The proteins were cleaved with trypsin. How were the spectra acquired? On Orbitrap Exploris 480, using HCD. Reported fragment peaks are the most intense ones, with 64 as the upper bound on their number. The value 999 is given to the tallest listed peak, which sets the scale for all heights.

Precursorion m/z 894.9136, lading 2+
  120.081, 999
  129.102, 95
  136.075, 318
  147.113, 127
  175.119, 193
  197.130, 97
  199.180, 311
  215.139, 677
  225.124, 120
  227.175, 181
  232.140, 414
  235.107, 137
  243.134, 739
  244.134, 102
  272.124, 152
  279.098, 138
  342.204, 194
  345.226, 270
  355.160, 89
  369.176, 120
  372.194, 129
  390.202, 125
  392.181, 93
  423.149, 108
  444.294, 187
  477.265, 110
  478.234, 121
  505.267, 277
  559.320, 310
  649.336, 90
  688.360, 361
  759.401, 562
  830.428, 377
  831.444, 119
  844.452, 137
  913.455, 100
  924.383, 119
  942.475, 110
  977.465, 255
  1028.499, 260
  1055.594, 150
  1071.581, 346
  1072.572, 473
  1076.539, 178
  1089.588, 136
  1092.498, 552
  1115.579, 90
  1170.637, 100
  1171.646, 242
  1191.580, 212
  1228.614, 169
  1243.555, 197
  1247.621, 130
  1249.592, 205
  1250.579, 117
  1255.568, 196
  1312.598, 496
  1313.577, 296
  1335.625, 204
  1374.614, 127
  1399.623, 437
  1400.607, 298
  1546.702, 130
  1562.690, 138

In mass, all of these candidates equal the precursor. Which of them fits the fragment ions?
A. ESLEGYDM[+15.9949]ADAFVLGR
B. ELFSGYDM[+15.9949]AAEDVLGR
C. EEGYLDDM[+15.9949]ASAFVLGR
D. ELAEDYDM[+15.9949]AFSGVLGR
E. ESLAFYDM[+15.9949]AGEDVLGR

B, ELFSGYDM[+15.9949]AAEDVLGR.

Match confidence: confident
Peaks accounted for: Imm-F (120.081) | Imm-Y (136.075) | y1 (175.119) | a2 (215.139) | b2-H2O (225.124) | y2 (232.140) | internal-FS (235.107) | b2 (243.134) | internal-AAE (272.124) | internal-YD (279.098) | y3 (345.226) | b3-H2O (372.194) | b3 (390.202) | internal-SGYD (423.149) | y4 (444.294) | y5 (559.320) | y6 (688.360) | y7 (759.401) | y8 (830.428) | y9 (977.465) | y10-CH4SO (1028.499) | y10 (1092.498) | y11 (1255.568) | y12 (1312.598) | y13-CH4SO (1335.625) | y13 (1399.623) | y14 (1546.702)